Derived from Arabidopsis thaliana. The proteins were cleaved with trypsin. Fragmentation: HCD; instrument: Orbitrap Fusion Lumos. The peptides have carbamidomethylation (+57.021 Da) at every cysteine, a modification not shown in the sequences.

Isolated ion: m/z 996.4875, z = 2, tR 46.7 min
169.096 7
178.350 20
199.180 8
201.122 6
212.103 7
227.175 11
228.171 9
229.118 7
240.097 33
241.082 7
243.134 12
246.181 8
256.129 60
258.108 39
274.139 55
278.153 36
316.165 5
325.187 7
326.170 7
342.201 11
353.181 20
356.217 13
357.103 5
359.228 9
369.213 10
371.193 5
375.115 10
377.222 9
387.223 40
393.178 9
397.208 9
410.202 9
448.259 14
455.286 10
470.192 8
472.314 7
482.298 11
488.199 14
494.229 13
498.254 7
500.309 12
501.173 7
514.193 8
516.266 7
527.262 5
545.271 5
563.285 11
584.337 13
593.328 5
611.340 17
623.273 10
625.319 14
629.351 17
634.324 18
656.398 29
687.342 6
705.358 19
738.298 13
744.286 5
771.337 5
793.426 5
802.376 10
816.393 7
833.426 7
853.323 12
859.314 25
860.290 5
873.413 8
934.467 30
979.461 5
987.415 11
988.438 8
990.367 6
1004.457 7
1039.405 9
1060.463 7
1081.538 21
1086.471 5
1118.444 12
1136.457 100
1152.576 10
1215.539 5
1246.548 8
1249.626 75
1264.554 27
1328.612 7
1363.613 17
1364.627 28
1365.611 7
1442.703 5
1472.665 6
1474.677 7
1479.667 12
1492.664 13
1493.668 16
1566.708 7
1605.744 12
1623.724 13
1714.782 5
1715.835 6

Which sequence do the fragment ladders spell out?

In neutral form, the 2+ precursor at m/z 996.4875 has a mass of 1990.960 Da.

Reading from the C-terminal end, the y series starts at water plus a proton (19.018):
y2 278.153: +259.135 = a mass that would fit K + M
y3 393.178: +115.025 = D
y4 494.229: +101.051 = T
y5 623.273: +129.044 = E
y6 738.298: +115.025 = D
y7 853.323: +115.025 = D
y8 1039.405: +186.082 = W
y9 1136.457: +97.052 = P
y10 1264.554: +128.097 = K
y11 1363.613: +99.059 = V
y12 1492.664: +129.051 = E
y13 1605.744: +113.080 = L/I
Delta mass, final y ion to intact peptide (MH+): 386.22 = an open gap

b ladder, starting at 1.007 for a proton, read from the N-terminus:
b? 274.139: +273.132 = a mass that would fit C(+57.02) + L/I
b? 387.223: +113.084 = L/I
b? 500.309: +113.086 = L/I
b? 629.351: +129.042 = E

From these steps alone: [273.132 Da]LLEVKPWDDETD[259.135 Da]. Leu and Ile weigh the same, so both are written L.

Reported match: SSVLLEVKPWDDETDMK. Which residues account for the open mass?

Gap 273.132 -> SSV (273.132)
Gap 259.135 -> MK (259.135)
Whole peptide: calculated 1990.956 Da, measured 1990.960.

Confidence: secure
Peak assignments:
ion	m/z
b3-H2O	256.13
b3	274.14
y2	278.15
int. LEV	342.20
int. LLE	356.22
a4	359.23
b4-H2O	369.21
b4	387.22
y3	393.18
int. VLLE	455.29
a5	472.31
b5-H2O	482.30
y4	494.23
b5	500.31
int. PWDD	514.19
int. KPWD	527.26
b6-H2O	611.34
y5	623.27
b6	629.35
y6	738.30
int. PWDDET	744.29
y7	853.32
y8	1039.41
y9-H2O	1118.44
y9	1136.46
y10-H2O	1246.55
y10	1264.55
y11	1363.61
y11 isotope	1364.63
y12	1492.66
y12 isotope	1493.67
y13	1605.74